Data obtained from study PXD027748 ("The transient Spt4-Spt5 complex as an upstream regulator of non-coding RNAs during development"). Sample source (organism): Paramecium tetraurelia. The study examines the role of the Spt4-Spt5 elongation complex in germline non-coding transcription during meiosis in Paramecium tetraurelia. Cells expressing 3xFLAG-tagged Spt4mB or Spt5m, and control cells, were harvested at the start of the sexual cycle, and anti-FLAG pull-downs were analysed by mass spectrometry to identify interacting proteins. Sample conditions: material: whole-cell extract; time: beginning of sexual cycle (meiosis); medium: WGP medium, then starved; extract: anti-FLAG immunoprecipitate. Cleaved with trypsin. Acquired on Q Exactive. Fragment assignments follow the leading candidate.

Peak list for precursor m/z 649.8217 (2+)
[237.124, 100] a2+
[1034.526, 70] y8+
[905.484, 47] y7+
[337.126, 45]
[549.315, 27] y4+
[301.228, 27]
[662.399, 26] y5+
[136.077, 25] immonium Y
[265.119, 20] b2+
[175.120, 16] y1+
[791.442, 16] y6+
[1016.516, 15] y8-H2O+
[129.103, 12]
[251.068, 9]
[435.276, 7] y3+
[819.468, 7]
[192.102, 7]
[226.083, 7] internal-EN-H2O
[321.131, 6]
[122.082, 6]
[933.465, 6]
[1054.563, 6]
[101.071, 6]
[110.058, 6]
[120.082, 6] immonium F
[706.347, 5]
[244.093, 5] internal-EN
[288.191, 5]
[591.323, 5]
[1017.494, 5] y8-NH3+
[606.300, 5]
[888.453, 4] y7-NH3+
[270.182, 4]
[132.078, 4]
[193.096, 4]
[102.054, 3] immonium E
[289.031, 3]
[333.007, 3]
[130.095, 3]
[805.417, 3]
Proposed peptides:
- TYENEINFLR | 0.99
Modified residues: none
Molecular formula: C58H87N15O19
Calculated mass: 1297.6303 Da
Precursor mass error: -1.1 ppm
Taxon: Paramecium tetraurelia
Order not fixed by the main ion series: T1-Y2, F8-L9